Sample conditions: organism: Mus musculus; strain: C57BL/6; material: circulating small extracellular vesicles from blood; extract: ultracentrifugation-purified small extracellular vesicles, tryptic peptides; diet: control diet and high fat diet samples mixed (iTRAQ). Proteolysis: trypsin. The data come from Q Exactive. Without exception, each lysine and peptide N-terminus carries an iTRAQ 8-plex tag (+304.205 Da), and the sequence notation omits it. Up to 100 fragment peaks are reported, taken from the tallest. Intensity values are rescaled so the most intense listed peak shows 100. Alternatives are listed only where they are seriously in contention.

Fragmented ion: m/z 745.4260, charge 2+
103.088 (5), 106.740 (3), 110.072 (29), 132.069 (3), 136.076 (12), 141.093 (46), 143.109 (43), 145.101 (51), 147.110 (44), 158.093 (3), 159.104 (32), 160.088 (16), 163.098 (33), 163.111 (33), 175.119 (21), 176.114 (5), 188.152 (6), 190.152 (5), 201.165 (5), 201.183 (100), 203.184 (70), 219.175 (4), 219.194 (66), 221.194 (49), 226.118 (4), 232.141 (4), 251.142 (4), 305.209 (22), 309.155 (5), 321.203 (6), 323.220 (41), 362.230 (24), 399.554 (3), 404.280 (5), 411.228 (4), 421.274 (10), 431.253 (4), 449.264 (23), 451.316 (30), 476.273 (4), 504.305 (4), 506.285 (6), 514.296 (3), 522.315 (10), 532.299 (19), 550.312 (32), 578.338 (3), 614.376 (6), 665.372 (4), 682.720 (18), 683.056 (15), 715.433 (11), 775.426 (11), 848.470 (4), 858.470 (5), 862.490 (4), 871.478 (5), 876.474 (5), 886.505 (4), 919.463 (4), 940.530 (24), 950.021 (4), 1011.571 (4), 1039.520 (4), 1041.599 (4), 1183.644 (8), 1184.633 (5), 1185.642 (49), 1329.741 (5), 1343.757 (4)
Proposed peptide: GSTPQTYK, 99%
Error: -1.6 ppm; Matched intensity: 22%; Bond coverage: 6 of 7; Residues whose order the peaks leave open: P4-Q5
Peak assignments:
451.316: y1
614.376: y2
715.433: y3
940.530: y5
1041.599: y6
362.230: b1
449.264: b2
550.312: b3
775.426: b5
876.474: b6
1039.520: b7
431.253: b2-H2O
532.299: b3-H2O
858.470: b6-H2O
421.274: a2
522.315: a3
848.470: a6
136.076: imm(Y)
305.209: tag ion